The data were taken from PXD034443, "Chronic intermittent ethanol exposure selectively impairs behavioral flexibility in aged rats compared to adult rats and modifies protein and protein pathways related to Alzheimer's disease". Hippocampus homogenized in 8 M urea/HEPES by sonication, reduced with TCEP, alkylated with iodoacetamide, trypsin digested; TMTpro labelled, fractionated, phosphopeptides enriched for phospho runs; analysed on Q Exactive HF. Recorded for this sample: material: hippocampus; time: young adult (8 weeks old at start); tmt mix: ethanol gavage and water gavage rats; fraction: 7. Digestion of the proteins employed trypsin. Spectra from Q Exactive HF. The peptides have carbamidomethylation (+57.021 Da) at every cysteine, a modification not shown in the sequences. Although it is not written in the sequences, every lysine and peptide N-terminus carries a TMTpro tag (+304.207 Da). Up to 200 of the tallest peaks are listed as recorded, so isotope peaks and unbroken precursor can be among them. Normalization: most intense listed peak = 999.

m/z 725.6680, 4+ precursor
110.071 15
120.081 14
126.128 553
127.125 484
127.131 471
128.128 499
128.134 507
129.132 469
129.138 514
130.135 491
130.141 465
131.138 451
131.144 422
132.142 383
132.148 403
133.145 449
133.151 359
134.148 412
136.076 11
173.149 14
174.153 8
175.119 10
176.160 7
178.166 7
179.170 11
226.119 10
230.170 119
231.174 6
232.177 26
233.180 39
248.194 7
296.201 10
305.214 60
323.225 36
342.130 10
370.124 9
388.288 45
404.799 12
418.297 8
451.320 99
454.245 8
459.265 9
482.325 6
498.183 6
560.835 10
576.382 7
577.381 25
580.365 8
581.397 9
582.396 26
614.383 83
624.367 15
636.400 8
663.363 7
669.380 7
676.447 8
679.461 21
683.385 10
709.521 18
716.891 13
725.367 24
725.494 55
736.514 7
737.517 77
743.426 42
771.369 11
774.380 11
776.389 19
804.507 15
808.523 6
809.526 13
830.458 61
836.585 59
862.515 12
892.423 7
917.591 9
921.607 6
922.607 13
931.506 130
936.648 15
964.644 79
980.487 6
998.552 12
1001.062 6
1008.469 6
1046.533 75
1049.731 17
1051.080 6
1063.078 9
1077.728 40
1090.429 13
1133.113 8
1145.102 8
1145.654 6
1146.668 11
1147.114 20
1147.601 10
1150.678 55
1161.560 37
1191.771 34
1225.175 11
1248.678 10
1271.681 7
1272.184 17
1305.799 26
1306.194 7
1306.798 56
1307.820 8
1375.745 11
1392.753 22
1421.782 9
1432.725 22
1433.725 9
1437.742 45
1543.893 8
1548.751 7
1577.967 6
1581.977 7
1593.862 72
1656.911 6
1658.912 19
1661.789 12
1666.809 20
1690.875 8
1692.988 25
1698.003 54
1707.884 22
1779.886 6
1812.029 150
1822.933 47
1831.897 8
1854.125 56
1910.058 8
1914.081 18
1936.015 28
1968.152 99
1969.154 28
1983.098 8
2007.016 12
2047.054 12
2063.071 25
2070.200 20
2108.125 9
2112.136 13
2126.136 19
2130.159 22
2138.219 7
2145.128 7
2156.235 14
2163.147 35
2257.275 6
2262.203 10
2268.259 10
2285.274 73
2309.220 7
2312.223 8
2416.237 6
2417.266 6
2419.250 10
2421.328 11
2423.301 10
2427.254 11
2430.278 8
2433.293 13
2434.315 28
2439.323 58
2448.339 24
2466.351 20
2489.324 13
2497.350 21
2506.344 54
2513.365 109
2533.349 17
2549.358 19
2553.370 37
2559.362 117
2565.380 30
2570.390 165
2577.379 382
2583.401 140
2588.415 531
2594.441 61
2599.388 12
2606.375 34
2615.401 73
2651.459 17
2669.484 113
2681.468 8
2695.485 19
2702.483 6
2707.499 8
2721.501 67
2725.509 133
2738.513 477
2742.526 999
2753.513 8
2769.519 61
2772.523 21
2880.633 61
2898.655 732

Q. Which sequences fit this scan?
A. KVQINDKDDTSEYK [99%]

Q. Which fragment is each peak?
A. 126.128 is reporter ion, 127.125 is reporter ion, 127.131 is reporter ion, 128.128 is reporter ion, 128.134 is reporter ion, 129.132 is reporter ion, 129.138 is reporter ion, 130.135 is reporter ion, 130.141 is reporter ion, 131.138 is reporter ion, 131.144 is reporter ion, 132.142 is reporter ion, 132.148 is reporter ion, 133.145 is reporter ion, 133.151 is reporter ion, 134.148 is reporter ion, 136.076 is imm Y, 305.214 is intact tag, 451.320 is y1, 614.383 is y2, 709.521 is a1, 737.517 is b1, 743.426 is y3, 830.458 is y4, 836.585 is b2, 931.506 is y5, 936.648 is a3, 964.644 is b3, 1046.533 is y6, 1049.731 is a4, 1077.728 is b4, 1161.560 is y7, 1191.771 is b5, 1225.175 is b13++, 1306.798 is b6, 1593.862 is y8, 1690.875 is y9-H2O, 1822.933 is y10, 1854.125 is b8, 1936.015 is y11, 2047.054 is y12-NH3, 2070.200 is b10, 2145.128 is y13-H2O, 2163.147 is y13, 2268.259 is b12-H2O